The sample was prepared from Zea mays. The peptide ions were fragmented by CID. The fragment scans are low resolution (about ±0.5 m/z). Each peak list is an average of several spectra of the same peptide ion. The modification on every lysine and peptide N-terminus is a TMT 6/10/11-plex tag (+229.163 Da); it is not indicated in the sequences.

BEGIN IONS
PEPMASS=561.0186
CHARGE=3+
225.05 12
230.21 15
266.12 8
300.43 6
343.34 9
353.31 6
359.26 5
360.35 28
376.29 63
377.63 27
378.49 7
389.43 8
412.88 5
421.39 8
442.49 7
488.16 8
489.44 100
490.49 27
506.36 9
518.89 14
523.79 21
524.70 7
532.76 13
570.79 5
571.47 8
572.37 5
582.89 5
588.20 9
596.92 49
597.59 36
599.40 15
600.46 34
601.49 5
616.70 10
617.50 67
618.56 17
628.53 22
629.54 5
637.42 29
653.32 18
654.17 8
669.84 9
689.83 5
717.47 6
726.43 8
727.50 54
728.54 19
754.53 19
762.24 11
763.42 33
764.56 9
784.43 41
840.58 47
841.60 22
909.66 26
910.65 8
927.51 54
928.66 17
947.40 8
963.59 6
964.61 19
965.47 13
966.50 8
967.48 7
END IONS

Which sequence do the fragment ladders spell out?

Since the precursor at m/z 561.0186 has charge 3+, its neutral mass is 1680.034 Da.

The y-ion series, read from the C-terminus, with a start of 19.018 (water plus a proton):
y1 376.29: +357.27 = K(+229.16)
y2 489.44: +113.15 = L/I
y3 617.50: +128.06 = Q
y4 754.53: +137.03 = H
From the last y ion to the intact peptide (MH+): 926.51 = a gap, left open

b series, read from the N-terminus, starting from a proton (1.007):
b1 343.34: +342.33 = L/I with the terminal +229.16
b2 442.49: +99.15 = V
b3 571.47: +128.98 = E
b4 628.53: +57.06 = G
b5 727.50: +98.97 = V
b6 840.58: +113.08 = L/I
b7 927.51: +86.93 = S

Sequence matched: IVEGVLSHQLK (theoretical mass 1680.034 Da). The steps do not tell L from I, so the letters chosen there are not shown by the ladders.

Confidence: 99%
Fragment ions:
y1 376.29
y2 489.44
y3 617.50
y4 754.53
y10 2+ 669.84
b1 343.34
b2 442.49
b3 571.47
b4 628.53
b5 727.50
b6 840.58
b7 927.51
b8 2+ 532.76
b9 2+ 596.92
b10 2+ 653.32
y1-NH3 359.26
y3-NH3 or a4 600.46
y2 13C 490.49
y3 13C 618.56
b4 13C 629.54
b5 13C 728.54
b7 13C 928.66